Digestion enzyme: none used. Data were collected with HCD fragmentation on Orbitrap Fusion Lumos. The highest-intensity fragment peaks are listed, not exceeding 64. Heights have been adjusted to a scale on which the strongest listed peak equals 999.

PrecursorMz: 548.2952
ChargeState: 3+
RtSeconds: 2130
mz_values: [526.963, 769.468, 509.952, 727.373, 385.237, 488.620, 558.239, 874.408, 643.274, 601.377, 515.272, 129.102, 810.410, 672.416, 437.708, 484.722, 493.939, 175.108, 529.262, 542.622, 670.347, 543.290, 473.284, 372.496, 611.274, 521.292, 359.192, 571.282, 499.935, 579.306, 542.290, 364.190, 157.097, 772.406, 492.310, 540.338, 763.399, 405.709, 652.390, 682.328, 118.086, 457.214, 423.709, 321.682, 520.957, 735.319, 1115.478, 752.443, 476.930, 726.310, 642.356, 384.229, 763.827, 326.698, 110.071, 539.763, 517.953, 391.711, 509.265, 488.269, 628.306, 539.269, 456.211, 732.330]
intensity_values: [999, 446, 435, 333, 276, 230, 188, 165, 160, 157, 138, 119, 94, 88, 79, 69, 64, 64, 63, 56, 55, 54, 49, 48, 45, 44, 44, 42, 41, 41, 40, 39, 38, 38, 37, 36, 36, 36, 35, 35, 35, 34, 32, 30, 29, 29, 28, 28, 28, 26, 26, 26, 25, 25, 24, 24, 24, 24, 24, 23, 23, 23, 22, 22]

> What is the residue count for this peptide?
15 amino acid residues.

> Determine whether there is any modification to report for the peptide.
Yes, report oxidation on M8.

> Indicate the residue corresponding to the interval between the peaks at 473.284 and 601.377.
The interval measures 128.093 and matches lysine (K), residue mass 128.095.

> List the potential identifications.
DGERLVGM(ox)PAKRQAV - 0.99

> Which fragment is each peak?
y1 118.086 | b7^2+ 364.190 | y7^2+ 385.237 | b8^2+ 437.708 | y4 473.284 | y14^3+ 509.952 | precursor-CH4SO^3+ 526.963 | precursor-H2O^3+ 542.290 | precursor-NH3^3+ 542.622 | a5 543.290 | b5 571.282 | y5 601.377 | a6 642.356 | internal PAKRQA 652.390 | b6 670.347 | y6 672.416 | b7 727.373 | y7-NH3 752.443 | b14^2+ 763.399 | y7 769.468 | b8-CH4SO 810.410 | b8 874.408